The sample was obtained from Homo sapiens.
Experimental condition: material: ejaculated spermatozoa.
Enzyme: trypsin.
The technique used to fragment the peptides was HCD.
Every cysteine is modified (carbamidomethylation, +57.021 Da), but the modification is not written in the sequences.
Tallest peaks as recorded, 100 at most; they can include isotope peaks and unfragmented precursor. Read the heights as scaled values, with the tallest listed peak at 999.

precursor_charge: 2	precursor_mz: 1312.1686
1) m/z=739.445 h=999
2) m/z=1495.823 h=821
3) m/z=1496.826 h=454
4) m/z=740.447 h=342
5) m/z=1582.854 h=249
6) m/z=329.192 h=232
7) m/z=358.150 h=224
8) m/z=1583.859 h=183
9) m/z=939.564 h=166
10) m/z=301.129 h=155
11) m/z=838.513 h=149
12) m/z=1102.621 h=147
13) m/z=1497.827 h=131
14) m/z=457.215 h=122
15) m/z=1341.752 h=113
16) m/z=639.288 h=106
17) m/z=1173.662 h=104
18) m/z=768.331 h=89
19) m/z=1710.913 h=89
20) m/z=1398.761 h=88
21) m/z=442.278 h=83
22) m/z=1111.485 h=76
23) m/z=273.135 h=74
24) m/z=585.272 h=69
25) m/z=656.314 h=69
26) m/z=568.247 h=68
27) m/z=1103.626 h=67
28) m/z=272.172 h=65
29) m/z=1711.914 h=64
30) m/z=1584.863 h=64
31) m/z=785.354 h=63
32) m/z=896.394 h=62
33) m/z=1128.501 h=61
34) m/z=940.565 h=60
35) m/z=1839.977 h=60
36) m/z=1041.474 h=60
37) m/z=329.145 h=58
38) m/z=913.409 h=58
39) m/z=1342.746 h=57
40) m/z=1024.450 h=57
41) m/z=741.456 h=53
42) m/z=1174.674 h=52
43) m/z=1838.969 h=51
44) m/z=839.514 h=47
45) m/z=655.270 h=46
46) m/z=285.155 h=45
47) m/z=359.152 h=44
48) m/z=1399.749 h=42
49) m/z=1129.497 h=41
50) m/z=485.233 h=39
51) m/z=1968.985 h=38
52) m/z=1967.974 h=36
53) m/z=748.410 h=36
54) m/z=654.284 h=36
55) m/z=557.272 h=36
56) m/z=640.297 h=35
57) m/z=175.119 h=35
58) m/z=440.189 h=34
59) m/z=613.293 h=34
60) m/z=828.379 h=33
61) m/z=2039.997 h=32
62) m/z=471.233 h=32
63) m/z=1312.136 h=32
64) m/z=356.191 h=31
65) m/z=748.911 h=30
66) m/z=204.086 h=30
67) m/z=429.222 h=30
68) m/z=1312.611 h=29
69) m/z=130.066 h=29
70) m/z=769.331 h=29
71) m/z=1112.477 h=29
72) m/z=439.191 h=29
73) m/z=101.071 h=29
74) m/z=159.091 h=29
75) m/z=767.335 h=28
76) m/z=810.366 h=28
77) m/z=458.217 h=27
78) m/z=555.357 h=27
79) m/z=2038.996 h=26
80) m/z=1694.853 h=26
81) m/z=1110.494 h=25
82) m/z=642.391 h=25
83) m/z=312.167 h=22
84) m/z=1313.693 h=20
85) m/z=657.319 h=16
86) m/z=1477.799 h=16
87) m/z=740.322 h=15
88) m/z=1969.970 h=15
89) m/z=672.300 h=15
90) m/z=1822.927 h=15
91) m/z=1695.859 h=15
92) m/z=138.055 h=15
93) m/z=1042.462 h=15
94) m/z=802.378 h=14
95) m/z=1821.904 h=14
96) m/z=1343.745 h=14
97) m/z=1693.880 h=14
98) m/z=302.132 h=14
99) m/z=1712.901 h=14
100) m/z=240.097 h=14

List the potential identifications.
NWGVQAEQQSPGPAAYTVPSLLGPR, probability 99%

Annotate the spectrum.
* 101.07 = Imm-Q
* 159.09 = Imm-W
* 175.12 = y1
* 272.17 = y2
* 273.14 = a2
* 285.16 = internal-GVQ
* 301.13 = b2
* 302.13 = b2 M+1
* 312.17 = y3-NH3
* 329.15 = internal-QAE
* 329.19 = y3
* 356.19 = internal-GVQA
* 358.15 = b3
* 359.15 = b3 M+1
* 429.22 = a4
* 440.19 = b4-NH3
* 442.28 = y4
* 457.22 = b4
* 458.22 = b4 M+1
* 471.23 = internal-WGVQ
* 555.36 = y5
* 557.27 = internal-PGPAAY
* 568.25 = b5-NH3
* 585.27 = b5
* 639.29 = b6-NH3
* 640.30 = b6-NH3 M+1
* 642.39 = y6
* 656.31 = b6
* 657.32 = b6 M+1
* 739.45 = y7
* 740.45 = y7 M+1
* 741.46 = y7 M+2
* 748.41 = y15++
* 748.91 = y15++ M+1
* 767.34 = b7-H2O
* 768.33 = b7-NH3
* 769.33 = b7-NH3 M+1
* 785.35 = b7
* 838.51 = y8
* 839.51 = y8 M+1
* 896.39 = b8-NH3
* 913.41 = b8
* 939.56 = y9
* 940.57 = y9 M+1
* 1024.45 = b9-NH3
* 1041.47 = b9
* 1102.62 = y10
* 1103.63 = y10 M+1
* 1110.49 = b10-H2O
* 1111.49 = b10-NH3
* 1128.50 = b10
* 1129.50 = b10 M+1
* 1173.66 = y11
* 1174.67 = y11 M+1
* 1341.75 = y13
* 1342.75 = y13 M+1
* 1343.75 = y13 M+2
* 1398.76 = y14
* 1477.80 = y15-H2O
* 1495.82 = y15
* 1496.83 = y15 M+1
* 1497.83 = y15 M+2
* 1582.85 = y16
* 1583.86 = y16 M+1
* 1584.86 = y16 M+2
* 1693.88 = y17-NH3
* 1710.91 = y17
* 1711.91 = y17 M+1
* 1838.97 = y18
* 1839.98 = y18 M+1